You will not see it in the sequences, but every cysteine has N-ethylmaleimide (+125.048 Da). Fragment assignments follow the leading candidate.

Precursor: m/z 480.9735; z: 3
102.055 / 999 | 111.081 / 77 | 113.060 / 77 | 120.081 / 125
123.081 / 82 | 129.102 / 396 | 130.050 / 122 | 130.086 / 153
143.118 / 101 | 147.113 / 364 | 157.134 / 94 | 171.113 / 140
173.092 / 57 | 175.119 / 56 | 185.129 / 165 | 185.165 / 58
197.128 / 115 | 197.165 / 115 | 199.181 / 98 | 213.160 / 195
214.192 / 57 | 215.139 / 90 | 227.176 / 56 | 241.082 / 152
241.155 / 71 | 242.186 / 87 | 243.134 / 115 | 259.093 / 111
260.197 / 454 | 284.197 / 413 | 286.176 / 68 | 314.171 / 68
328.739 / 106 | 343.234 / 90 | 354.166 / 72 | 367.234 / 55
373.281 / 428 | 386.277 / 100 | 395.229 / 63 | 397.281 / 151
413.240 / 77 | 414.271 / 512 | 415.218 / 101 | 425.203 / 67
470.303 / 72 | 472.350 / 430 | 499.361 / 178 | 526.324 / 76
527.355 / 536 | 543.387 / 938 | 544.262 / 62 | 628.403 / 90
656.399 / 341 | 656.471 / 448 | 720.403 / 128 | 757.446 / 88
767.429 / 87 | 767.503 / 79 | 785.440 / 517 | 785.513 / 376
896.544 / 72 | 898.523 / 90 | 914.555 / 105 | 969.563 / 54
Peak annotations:
147.11	y1 +K
260.20	y2 +I
373.28	y3 +I
472.35	y4 +V
543.39	y5 +A
656.47	y6 +L
328.74	y6(2+)
785.51	y7 +E
914.56	y8 +E
242.19	b2 +KI
343.23	b3 +T
414.27	b4 +A
527.36	b5 +L
656.40	b6 +E
785.44	b7 +E
898.52	b8 +L
969.56	b9 +A
129.10	y1-18
130.09	y1-17
767.50	y7-18
896.54	y8-18
767.43	b7-18
214.19	a2
386.28	a4
499.36	a5
628.40	a6
757.45	a7
143.12	int AV-28
157.13	int AL-28
171.11	int AV
173.09	int TA
185.13	int AL
185.17	int VI-28
197.13	int IT-18
199.18	int II-28
213.16	int VI
215.14	int IT
227.18	int II
241.08	int EE-18
243.13	int LE
259.09	int EE
284.20	int LAV
286.18	int ITA
314.17	int ALE
397.28	int LAVI
413.24	int ELAV
415.22	int TALE
102.06	E immonium
Sequence: KITALEELAVIIK
Confidence: 0.99
PTMs: none
Intensity explained: 89%
Bond coverage: 11 of 12
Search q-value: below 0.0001
Observed mass: 1439.899 Da

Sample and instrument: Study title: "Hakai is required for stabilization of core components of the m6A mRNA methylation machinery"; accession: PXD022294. Sample organism: Drosophila melanogaster. Conditions of this sample: strain: S2R+; material: cells; genotype: control knockdown (lacZ dsRNA). Digestion of the proteins employed trypsin. Mass spectrometer Q Exactive Plus, fragmentation HCD.